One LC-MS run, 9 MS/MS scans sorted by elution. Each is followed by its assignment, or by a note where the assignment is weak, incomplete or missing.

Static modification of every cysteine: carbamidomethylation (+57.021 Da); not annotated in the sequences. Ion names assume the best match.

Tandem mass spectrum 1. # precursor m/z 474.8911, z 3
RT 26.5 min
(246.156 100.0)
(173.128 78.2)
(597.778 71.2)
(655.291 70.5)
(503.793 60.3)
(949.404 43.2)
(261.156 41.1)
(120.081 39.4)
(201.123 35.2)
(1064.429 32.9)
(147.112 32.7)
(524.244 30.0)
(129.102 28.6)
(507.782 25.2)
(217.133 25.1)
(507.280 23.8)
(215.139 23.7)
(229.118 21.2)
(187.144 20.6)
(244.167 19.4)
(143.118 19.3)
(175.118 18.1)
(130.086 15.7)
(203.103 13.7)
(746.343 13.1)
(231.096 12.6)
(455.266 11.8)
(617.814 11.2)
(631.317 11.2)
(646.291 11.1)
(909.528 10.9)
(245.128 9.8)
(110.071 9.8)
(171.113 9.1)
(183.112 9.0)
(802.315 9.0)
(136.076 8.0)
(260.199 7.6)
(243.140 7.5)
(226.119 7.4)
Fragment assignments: y1 = 175.118, y2 = 246.156, y10^2 = 524.244, y11^2 = 597.778, y12^2 = 655.291, b2 = 229.118, y12-18^2 = 646.291, a2 = 201.123, immonium F = 120.081
Proposed sequence: IDFGESARADDAR
Confidence: 0.90
Also possible: none in contention

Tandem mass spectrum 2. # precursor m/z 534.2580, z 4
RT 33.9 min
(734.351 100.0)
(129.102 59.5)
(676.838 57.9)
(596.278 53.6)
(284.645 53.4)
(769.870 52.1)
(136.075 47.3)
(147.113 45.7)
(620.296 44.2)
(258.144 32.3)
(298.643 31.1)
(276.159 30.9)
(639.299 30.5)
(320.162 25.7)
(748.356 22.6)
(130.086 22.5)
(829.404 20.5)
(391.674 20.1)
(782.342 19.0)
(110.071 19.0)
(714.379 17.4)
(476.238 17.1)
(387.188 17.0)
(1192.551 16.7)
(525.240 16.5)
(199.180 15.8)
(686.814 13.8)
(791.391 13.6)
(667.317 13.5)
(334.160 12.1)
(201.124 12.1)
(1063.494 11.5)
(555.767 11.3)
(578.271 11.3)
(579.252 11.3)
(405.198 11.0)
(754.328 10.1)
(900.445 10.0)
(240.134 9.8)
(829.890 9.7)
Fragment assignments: y1 = 147.113, y2 = 276.159, y3 = 405.198, y4 = 476.238, y5 = 639.299, y6 = 754.328, y10^2 = 620.296, y11^2 = 676.838, y12^2 = 734.351, y13^2 = 769.870, b5 = 525.240, b6 = 596.278, b6^2 = 298.643, b7 = 667.317, b7^2 = 334.160, b8 = 782.342, b8^2 = 391.674, b14^2 = 748.356, b15^2 = 829.890, y1-18 = 129.102, y1-17 = 130.086, y2-18 = 258.144, y3-18 = 387.188, b6-18 = 578.271, b6-17 = 579.252, int VT = 201.124, immonium H = 110.071, immonium Y = 136.075
Proposed sequence: KHDSGAADLERVTDYAEEK
Confidence: 0.99
Also possible: none in contention

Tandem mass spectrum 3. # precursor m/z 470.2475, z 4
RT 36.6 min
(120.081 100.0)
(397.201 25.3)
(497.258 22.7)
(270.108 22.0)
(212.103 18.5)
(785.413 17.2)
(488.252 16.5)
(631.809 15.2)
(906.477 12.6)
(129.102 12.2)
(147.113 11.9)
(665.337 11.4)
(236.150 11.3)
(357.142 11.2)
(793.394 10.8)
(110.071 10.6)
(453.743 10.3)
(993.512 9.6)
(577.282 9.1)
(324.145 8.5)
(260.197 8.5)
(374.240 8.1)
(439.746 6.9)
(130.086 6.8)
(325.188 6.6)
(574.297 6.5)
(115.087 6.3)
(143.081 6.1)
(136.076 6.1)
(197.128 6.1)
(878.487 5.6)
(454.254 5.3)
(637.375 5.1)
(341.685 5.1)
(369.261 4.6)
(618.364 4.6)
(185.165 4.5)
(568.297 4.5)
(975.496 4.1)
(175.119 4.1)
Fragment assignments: y1 = 175.119, y4 = 488.252, y7 = 785.413, y11^2 = 577.282, a2 = 185.165, immonium H = 110.071
Proposed sequence: VIAVNEVGSSHPSLPSER
Confidence: 0.60
Also possible: none in contention

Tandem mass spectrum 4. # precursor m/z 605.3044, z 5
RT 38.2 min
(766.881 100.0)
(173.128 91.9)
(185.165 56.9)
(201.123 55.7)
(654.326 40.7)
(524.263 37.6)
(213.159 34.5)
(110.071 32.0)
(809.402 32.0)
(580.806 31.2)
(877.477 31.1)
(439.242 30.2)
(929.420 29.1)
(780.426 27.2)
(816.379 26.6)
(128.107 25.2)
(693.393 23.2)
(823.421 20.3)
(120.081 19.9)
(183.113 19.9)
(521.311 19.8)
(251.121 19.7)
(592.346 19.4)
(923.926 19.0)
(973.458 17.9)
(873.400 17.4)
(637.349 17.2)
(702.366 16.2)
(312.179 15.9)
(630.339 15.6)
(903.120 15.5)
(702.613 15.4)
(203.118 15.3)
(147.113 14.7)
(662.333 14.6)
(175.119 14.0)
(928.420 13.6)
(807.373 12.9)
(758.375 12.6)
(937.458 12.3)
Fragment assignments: y1 = 147.113, y4 = 521.311, y5 = 592.346, y6 = 693.393, y7 = 780.426, y8 = 877.477, y8^2 = 439.242, b2 = 201.123, b2-18 = 183.113, a2 = 173.128, immonium H = 110.071, immonium F = 120.081
Proposed sequence: VTVTNPDTGRYVHKDETMTPSTAFQVK
Confidence: 0.90
Also possible: none in contention

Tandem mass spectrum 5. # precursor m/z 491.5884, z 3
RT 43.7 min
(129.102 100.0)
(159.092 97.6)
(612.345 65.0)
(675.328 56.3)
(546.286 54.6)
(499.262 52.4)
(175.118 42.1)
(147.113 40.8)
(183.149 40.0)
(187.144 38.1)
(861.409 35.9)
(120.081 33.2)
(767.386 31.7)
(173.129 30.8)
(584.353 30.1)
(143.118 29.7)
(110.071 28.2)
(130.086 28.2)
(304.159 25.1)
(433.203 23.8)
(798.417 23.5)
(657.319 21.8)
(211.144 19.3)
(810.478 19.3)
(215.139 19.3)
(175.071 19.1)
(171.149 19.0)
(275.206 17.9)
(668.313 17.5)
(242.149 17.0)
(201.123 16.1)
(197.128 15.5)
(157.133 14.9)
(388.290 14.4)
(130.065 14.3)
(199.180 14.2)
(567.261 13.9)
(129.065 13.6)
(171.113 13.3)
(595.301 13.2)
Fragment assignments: y1 = 175.118, y2 = 304.159, y3 = 433.203, y4 = 546.286, y5 = 675.328, y6 = 861.409, b5 = 499.262, b6 = 612.345, b7 = 798.417, y5-18 = 657.319, a6 = 584.353, immonium W = 159.092
Proposed sequence: AREAAIWELEER
Confidence: 0.99
Also possible: none in contention

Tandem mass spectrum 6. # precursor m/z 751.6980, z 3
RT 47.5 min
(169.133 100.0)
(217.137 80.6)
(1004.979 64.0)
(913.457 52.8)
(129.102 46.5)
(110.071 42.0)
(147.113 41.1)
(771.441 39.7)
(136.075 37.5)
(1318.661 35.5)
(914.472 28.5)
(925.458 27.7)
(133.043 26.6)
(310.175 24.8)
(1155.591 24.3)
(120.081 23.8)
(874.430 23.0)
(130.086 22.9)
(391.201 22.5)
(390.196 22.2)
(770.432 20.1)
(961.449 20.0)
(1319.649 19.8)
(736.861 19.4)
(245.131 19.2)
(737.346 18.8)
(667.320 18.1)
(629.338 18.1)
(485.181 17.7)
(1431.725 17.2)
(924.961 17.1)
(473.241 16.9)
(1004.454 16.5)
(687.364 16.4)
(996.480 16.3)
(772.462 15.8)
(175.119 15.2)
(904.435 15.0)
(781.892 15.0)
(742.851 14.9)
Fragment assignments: y1 = 147.113, y2 = 310.175, y3 = 473.241, y5 = 687.364, y7 = 913.457, y9 = 1155.591, y10 = 1318.661, y11 = 1431.725, y12^2 = 781.892, y14^2 = 874.430, y15^2 = 924.961, y16^2 = 1004.979, b2 = 245.131, y1-18 = 129.102, y1-17 = 130.086, y16-17^2 = 996.480, a2 = 217.137, immonium C(cam) = 133.043, immonium Y = 136.075, y15^2 M+1 = 925.458
Proposed sequence: LMCTNAMIYNKPETIYYK
Confidence: 0.99
Also possible: none in contention

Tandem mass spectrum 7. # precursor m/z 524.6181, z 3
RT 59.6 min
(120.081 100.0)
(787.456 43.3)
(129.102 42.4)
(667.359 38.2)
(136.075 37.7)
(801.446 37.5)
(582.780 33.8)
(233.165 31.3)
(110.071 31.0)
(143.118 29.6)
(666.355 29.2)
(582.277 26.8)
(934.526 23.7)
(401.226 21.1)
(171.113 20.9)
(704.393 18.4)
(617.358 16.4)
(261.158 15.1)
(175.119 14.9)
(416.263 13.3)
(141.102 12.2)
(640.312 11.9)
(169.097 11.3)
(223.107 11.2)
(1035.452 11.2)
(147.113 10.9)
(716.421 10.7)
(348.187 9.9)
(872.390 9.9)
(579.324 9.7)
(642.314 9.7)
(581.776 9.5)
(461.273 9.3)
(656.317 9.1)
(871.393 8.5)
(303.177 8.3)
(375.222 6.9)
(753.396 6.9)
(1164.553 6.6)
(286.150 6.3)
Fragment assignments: y1 = 147.113, y3 = 261.158, y4 = 348.187, y5 = 461.273, y7 = 617.358, y8 = 704.393, y9 = 801.446, y9^2 = 401.226, b2 = 171.113, y1-18 = 129.102, b7-18 = 640.312, b8-18 = 753.396, a2 = 143.118
Proposed sequence: GLTPTGMLPSGVLSGGK
Confidence: 0.99
Also possible: none in contention

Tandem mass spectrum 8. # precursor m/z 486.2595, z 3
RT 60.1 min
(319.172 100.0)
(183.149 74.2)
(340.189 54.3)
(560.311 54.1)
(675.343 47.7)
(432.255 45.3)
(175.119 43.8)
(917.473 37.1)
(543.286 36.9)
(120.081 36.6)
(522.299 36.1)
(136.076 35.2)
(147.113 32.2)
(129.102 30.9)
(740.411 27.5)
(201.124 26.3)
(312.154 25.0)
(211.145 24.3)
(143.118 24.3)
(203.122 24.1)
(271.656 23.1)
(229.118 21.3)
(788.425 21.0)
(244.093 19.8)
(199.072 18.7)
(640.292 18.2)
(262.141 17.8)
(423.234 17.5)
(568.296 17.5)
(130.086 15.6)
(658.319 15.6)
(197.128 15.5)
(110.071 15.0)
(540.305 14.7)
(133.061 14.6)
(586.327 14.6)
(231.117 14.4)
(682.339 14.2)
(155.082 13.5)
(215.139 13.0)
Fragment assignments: y1 = 175.119, y3 = 319.172, y4 = 432.255, y5 = 560.311, y6 = 675.343, y7 = 788.425, y8 = 917.473, b5 = 540.305, y5-17 = 543.286, y5-18^2 = 271.656, y6-17 = 658.319, b2-18 = 199.072, b3-18 = 312.154, b5-18 = 522.299, int LP-28 = 183.149, int SL = 201.124, int LP = 211.145, int LD = 229.118, int DQ = 244.093, int PIE = 340.189, int PIELD = 568.296
Proposed sequence: ESLPIELDQLSGR
Confidence: 0.99
Also possible: none in contention

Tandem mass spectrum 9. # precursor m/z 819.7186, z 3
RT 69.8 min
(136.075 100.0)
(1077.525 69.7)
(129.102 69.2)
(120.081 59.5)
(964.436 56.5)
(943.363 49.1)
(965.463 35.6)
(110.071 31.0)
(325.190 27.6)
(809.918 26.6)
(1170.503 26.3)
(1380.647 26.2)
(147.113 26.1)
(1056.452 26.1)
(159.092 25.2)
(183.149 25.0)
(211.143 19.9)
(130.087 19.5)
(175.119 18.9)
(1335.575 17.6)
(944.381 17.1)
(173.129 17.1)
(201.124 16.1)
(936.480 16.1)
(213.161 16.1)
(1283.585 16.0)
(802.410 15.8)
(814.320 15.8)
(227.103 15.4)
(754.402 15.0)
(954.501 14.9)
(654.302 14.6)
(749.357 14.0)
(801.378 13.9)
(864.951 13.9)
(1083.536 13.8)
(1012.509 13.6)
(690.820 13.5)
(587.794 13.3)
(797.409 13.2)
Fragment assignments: y1 = 147.113, y5 = 654.302, y6 = 814.320, y7 = 943.363, y8 = 1056.452, y9 = 1170.503, y10 = 1283.585, y11 = 1380.647, y11^2 = 690.820, b9 = 964.436, b10 = 1077.525, b11^2 = 587.794, y1-18 = 129.102, y1-17 = 130.087, int LP-28 = 183.149, int LP = 211.143, int PLN = 325.190, immonium F = 120.081
Proposed sequence: KLMSSNSTDLPLNIECFMNDK
Confidence: 0.90
Also possible: none in contention

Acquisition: The study's record names Homo sapiens and Mus musculus. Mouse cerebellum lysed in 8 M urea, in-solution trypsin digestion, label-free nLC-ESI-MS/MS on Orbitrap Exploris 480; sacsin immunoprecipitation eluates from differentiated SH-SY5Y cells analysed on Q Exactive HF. The sample: strain: C57BL/6; material: cerebellum; genotype: wild type; extract: whole tissue lysate (8 M urea); method: Orbitrap Exploris 480. The sample was digested using trypsin. These are HCD spectra.